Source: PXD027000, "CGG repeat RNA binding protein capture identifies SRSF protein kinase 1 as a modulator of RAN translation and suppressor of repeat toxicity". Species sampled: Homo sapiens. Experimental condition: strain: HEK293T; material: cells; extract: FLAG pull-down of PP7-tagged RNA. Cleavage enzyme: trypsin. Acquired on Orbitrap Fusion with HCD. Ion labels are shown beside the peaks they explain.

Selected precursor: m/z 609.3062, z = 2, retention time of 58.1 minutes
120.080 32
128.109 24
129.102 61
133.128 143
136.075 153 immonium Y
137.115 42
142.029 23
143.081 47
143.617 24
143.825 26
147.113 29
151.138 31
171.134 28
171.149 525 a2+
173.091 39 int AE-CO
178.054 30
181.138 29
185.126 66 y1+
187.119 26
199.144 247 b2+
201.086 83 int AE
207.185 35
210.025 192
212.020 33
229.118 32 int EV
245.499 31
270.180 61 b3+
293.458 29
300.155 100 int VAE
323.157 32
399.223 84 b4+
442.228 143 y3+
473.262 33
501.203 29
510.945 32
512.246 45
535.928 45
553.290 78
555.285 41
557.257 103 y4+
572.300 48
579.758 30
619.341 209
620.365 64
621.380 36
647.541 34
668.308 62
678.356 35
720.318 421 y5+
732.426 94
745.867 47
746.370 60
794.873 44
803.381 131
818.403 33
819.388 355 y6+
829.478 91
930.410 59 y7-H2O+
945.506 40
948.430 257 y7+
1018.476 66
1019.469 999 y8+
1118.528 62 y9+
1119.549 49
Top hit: VVAEVYDQER(+10.01)
Match confidence: 0.99
Formula: C46[13C]6H82N10[15N]4O19 | Bond coverage: 8 of 9 | Protein match: Poly(U)-binding-splicing factor PUF60 (PUF60, Q9UHX1) | Residues: 542-551 | Organism: Homo sapiens | Precursor neutral mass: 1216.598 Da | Order not shown by the fragments: Q8-E9